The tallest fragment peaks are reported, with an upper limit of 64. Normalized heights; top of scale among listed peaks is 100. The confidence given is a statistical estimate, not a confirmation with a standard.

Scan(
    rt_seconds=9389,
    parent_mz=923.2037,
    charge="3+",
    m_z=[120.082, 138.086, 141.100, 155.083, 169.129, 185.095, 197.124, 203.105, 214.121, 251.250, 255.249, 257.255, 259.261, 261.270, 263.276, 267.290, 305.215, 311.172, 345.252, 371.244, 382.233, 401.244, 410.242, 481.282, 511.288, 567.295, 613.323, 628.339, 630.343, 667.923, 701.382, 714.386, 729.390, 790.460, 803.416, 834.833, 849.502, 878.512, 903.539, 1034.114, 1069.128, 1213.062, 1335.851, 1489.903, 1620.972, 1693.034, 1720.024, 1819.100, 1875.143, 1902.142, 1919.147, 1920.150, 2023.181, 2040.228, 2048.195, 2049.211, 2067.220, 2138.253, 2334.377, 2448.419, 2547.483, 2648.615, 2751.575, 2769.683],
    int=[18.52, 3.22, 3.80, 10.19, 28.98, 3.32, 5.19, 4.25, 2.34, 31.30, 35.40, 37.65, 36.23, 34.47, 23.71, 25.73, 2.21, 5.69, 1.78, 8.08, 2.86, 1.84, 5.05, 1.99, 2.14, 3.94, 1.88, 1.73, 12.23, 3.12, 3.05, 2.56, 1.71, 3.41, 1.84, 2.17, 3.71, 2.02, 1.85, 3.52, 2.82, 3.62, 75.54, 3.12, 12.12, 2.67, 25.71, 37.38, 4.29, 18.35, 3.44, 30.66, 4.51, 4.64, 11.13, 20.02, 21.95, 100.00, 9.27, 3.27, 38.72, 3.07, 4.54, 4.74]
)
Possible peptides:
* [+304.2071]-VETGVLK[+304.2071]PGMVVTFAPVNVTT 99%
PTMs: a TMTpro tag on the N-terminus and a TMTpro tag on K7 | Elemental formula: C114[13C]14H213N25[15N]4O35S | Theoretical neutral mass: 2766.5851 Da | Precursor error: +1.5 ppm | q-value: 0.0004 | Precursor neutral mass: 2766.589 Da | Specificity: one end was not made by the enzyme
Peak annotations: 2138.25 -> b15; 1335.85 -> b7; 2547.48 -> b19; 1819.10 -> b12; 1920.15 -> b13; 1720.02 -> b11; 2067.22 -> b14; 2049.21 -> b14-H2O; 120.08 -> imm(F); 1902.14 -> b13-H2O; 630.34 -> y6; 1620.97 -> b10; 155.08 -> int. PG; 2334.38 -> b17; 311.17 -> int. PVN; 410.24 -> int. PVNV; 203.11 -> y2-H2O; 1034.11 -> b14²⁺; 790.46 -> b5; 2448.42 -> b18; 701.38 -> y7; 305.22 -> cleaved tag; 511.29 -> int. PVNVT; 613.32 -> y6-NH3; 903.54 -> b6

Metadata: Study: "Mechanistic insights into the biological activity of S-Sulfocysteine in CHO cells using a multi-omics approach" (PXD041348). The origin of the sample is Cricetulus griseus. Digestion of the proteins employed trypsin. Instrument for these spectra: timsTOF Pro.